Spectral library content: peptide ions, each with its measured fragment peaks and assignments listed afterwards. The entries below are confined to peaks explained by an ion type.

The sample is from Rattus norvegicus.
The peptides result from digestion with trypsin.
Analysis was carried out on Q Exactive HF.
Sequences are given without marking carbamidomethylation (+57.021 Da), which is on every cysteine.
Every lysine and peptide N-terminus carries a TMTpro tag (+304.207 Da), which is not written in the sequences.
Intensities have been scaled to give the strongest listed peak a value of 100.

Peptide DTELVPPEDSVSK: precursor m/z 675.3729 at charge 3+
199.1079 : 4% <internal-PE-CO>; 227.1028 : 5% <internal-PE>; 305.2147 : 9% <cleaved tag>; 324.1564 : 6% <internal-PPE>; 342.1299 : 9% <internal-PED>; 392.2469 : 4% <a1+>;
420.2419 : 9% <b1+>; 429.1618 : 4% <internal-PEDS>; 439.1828 : 16% <internal-PPED>; 451.3203 : 20% <y1+>; 521.2893 : 5% <b2+>; 526.2162 : 10% <internal-PPEDS>;
538.3525 : 53% <y2+>; 622.3375 : 5% <a3+>; 625.2835 : 4% <internal-PPEDSV>; 637.4213 : 10% <y3+>; 650.3323 : 61% <b3+>; 724.4533 : 14% <y4+>;
735.4225 : 18% <a4+>; 763.4164 : 100% <b4+>; 834.4899 : 13% <a5+>; 839.4799 : 15% <y5+>; 862.4848 : 71% <b5+>; 1065.5758 : 27% <y7+>;
1144.6180 : 5% <y8-H2O+>; 1162.6284 : 92% <y8+>
Match probability: 0.99

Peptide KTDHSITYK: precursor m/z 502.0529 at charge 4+
110.0712 : 44% <H immonium>; 136.0757 : 8% <Y immonium>; 225.0981 : 2% <internal-HS>; 305.2145 : 6% <cleaved tag>; 451.3199 : 34% <y1+>; 614.3837 : 30% <y2+>;
697.4210 : 2% <y3-H2O+>; 715.4310 : 39% <y3+>; 737.5161 : 3% <b1+>; 828.5154 : 5% <y4+>; 838.5644 : 4% <b2+>; 915.5463 : 2% <y5+>;
953.5908 : 100% <b3+>; 1062.6547 : 24% <a4+>; 1072.6396 : 4% <b4-H2O+>; 1090.6498 : 59% <b4+>; 1149.6868 : 24% <a5+>; 1159.6713 : 45% <b5-H2O+>;
1177.6819 : 42% <b5+>; 1262.7720 : 6% <a6+>; 1272.7554 : 3% <b6-H2O+>; 1290.7673 : 3% <b6+>; 1373.8022 : 9% <b7-H2O+>
Match probability: 0.99

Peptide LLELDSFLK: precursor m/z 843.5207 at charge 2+
120.0808 : 8% <F immonium>; 305.2146 : 15% <cleaved tag>; 390.3038 : 10% <a1+>; 418.2987 : 32% <b1+>; 451.3200 : 32% <y1+>; 531.3826 : 16% <b2+>;
564.4042 : 16% <y2+>; 632.4307 : 4% <a3+>; 660.4255 : 26% <b3+>; 711.4728 : 9% <y3+>; 745.5147 : 2% <a4+>; 773.5097 : 12% <b4+>;
798.5045 : 30% <y4+>; 888.5367 : 31% <b5+>; 913.5316 : 14% <y5+>; 957.5566 : 4% <b6-H2O+>; 975.5687 : 15% <b6+>; 1026.6167 : 13% <y6+>;
1094.6425 : 7% <a7+>; 1104.6273 : 10% <b7-H2O+>; 1122.6372 : 14% <b7+>; 1155.6584 : 12% <y7+>; 1235.7217 : 15% <b8+>; 1268.7439 : 15% <y8+>;
1686.0371 : 100% <p+>
Match probability: 0.99